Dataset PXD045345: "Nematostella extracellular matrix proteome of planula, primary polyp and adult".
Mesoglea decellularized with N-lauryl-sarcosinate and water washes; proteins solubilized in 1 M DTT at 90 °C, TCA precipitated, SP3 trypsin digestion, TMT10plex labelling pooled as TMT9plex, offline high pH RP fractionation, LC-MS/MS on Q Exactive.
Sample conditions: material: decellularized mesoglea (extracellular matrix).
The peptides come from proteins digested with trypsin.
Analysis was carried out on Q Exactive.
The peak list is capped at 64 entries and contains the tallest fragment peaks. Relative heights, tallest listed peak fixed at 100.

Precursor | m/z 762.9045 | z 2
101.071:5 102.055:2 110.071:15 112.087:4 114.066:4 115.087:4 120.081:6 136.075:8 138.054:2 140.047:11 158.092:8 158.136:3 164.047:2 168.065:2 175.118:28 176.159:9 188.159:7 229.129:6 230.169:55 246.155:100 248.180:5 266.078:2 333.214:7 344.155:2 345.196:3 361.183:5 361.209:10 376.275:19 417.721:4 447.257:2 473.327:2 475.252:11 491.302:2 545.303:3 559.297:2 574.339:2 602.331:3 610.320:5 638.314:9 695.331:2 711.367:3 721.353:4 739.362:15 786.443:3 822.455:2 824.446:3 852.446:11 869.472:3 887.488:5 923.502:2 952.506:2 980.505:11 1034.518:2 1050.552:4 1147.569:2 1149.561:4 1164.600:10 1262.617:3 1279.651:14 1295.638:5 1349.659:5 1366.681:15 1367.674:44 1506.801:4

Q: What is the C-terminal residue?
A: Residue: arginine (R).

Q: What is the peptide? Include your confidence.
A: {"[TMT6plex]-MNYTLQALDAR": "99%"}

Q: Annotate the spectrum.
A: 175.12 -> y1, 246.16 -> y2, 361.18 -> y3, 545.30 -> y5, 786.44 -> y7, 887.49 -> y8, 1050.55 -> y9, 1164.60 -> y10, 361.21 -> b1, 475.25 -> b2, 638.31 -> b3, 739.36 -> b4, 852.45 -> b5, 980.51 -> b6, 1279.65 -> b9, 158.09 -> y1-NH3, 229.13 -> y2-NH3, 344.16 -> y3-NH3, 1147.57 -> y10-NH3, 721.35 -> b4-H2O, 1034.52 -> b7-NH3, 1262.62 -> b9-NH3, 333.21 -> a1, 447.26 -> a2, 610.32 -> a3, 711.37 -> a4, 824.45 -> a5, 952.51 -> a6, 101.07 -> imm(Q), 112.09 -> imm(R-NH3), 136.08 -> imm(Y), 230.17 -> tag ion

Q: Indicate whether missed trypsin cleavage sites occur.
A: No.

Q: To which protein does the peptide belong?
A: sn-1-specific diacylglycerol lipase ABHD11 (NEMVEDRAFT_v1g94848, A7RV84), residues 72 to 82.

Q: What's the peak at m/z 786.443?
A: That peak, m/z 786.443, is y7: the last 7 residues (LQALDAR), charge 1+.

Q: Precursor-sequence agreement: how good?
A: Computed m/z 762.9057, giving -1.6 ppm error.